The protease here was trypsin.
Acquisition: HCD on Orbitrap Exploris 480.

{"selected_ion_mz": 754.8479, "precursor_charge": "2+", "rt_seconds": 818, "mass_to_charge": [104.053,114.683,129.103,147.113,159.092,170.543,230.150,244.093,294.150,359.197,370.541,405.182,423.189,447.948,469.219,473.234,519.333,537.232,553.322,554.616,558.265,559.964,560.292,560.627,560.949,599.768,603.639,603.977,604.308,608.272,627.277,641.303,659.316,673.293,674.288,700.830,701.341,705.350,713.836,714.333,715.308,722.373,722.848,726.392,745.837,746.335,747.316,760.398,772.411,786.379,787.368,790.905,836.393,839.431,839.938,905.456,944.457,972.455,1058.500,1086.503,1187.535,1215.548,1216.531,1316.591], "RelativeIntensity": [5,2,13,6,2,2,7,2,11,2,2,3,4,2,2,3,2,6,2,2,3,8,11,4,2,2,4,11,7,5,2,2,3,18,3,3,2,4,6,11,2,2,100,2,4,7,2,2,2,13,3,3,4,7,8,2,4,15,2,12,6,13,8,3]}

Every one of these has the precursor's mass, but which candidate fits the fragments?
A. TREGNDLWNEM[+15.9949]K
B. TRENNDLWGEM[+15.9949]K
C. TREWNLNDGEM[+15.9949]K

A.

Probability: 0.99
What each peak is: y1 at 147.113; y2 at 294.150; y3 at 423.189; y4 at 537.232; y6 at 836.393; b5 at 558.265; b6 at 673.293; b7 at 786.379; b8 at 972.455; b9 at 1086.503; b10 at 1215.548; b10++ at 608.272; y1-H2O at 129.103; y2-CH4SO at 230.150; y3-H2O at 405.182; y4-CH4SO at 473.234; y5-CH4SO at 659.316; y10-CH4SO at 1187.535; b10-NH3++ at 599.768; a3 at 359.197; a8 at 944.457; a9 at 1058.500; precursor-CH4SO++ at 722.848; precursor-H2O++ at 745.837; precursor-NH3++ at 746.335; M immonium at 104.053; W immonium at 159.092